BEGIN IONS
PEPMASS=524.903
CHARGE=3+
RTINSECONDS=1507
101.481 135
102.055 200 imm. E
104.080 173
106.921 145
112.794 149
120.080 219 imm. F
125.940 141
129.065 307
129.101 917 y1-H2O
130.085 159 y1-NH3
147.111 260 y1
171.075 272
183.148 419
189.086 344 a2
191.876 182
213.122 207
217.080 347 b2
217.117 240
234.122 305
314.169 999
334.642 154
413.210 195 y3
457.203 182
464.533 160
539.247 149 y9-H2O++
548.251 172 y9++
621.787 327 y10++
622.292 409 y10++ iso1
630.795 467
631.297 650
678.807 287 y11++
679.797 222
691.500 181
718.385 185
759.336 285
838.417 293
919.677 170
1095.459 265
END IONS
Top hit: TDNFEESHSLHEK (probable, 90%)
Modified residues: none
Calculated mass: 1571.6852 Da
Bond coverage: 5 of 12
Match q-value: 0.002
Protein: Aldoketomutase (GXM18_22430, A0ABX6JD25)
Protein positions: 80-92
Species: Blautia producta
Stretches of unproven order: T1-D2, E5-L10, H11-E12

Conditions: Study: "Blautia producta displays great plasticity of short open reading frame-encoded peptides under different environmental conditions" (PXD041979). Material from Blautia producta ATCC 27340 = DSM 2950 was analysed. Enzyme: trypsin. Peptide fragmentation: HCD.